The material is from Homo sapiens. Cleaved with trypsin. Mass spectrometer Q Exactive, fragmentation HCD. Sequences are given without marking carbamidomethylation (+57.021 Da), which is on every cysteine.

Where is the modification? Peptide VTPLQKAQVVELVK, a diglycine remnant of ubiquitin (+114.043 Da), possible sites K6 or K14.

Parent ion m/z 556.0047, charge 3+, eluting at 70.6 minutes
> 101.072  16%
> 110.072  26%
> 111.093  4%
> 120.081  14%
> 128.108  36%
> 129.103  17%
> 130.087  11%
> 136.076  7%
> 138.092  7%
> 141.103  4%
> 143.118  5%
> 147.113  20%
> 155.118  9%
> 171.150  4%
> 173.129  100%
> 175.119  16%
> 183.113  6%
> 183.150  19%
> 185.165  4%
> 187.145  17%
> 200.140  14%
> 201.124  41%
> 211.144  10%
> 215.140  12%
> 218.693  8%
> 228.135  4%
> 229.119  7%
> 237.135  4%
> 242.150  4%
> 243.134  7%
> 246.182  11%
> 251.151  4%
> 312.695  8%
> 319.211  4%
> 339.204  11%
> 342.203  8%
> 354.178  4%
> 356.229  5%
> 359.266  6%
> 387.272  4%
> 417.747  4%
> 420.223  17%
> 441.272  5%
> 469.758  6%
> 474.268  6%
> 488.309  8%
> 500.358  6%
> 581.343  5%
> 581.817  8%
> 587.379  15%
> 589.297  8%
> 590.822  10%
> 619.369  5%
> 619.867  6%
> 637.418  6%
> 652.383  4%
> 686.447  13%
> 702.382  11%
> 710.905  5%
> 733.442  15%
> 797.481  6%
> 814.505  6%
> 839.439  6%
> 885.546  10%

The modification lies on K6, hence VTPLQK(+114.04)AQVVELVK. Looking at y1+ at 147.113, y5+ at 587.379 and y6+ at 686.447, the match is with K6, not with K14.

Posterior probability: 99%
Fragment annotation:
a2+	173.129
b2+	201.124
y1+	147.113
int PL-CO	183.150
y1-H2O+	129.103
immonium Q	101.072
y12++	733.442
y5+	587.379
int QV-CO	200.140
y6+	686.447
int EL-CO	215.140
int PLQ	339.204
y1-NH3+	130.087
y2+	246.182
int PL	211.144
y8+	885.546
y4+	488.309
int VEL	342.203
int VE	229.119
int EL	243.134
b2-H2O+	183.113
y10-H2O++ isotope	619.867
y3+	359.266
y7-NH3+	797.481
y7+	814.505
y10-H2O++	619.369
int PLQK(+114.04)	581.343
int VVEL	441.272
int PLQK(+114.04)A	652.383
int LQ	242.150
int QV	228.135
b7-H2O++	417.747